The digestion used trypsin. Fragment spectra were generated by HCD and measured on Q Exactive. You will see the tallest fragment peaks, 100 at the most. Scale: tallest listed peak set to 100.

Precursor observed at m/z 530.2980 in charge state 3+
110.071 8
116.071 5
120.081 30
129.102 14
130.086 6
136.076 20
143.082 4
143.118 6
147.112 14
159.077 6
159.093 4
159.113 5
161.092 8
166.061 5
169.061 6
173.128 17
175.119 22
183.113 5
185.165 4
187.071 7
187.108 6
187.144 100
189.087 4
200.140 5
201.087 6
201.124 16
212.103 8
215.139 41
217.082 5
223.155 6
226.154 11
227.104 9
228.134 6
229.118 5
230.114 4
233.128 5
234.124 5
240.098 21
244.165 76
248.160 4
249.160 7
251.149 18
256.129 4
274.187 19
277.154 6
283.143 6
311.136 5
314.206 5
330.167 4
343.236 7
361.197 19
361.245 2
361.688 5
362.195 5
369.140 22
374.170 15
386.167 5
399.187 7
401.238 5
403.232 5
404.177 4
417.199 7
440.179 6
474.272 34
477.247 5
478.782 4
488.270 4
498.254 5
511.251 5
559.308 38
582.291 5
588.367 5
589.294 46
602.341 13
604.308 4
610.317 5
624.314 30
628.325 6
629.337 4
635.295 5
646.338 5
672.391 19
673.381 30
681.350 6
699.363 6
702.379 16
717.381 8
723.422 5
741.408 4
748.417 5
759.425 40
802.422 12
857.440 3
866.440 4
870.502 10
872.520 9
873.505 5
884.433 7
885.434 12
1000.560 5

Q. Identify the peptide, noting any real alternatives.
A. {"TIVSSTGALSLSEVPK": 0.99}

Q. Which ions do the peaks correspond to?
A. 129.10 = y1-H2O | 130.09 = y1-NH3 | 147.11 = y1 | 187.14 = a2 | 212.10 = int(TGA-H2O) | 215.14 = b2 | 226.15 = y2-H2O | 230.11 = int(TGA) | 244.17 = y2 | 314.21 = b3 | 330.17 = int(LSE) | 343.24 = y3 | 401.24 = b4 | 417.20 = int(SLSE) | 488.27 = b5 | 559.31 = y5 | 628.33 = b7-H2O | 629.34 = y13-H2O²⁺ | 646.34 = b7 | 672.39 = y6 | 699.36 = b8-H2O | 717.38 = b8 | 741.41 = y7-H2O | 759.43 = y7 | 1000.56 = y10
Further peaks fit a co-eluting peptide: LHPEFPYIDAEVR, 3+, precursor 529.27. Ions: 175.12 = y1 | 251.15 = b2 | 274.19 = y2 | 403.23 = y3 | 477.25 = b4 | 589.29 = y5 | 624.31 = b5 | 702.38 = y6 | 884.43 = b7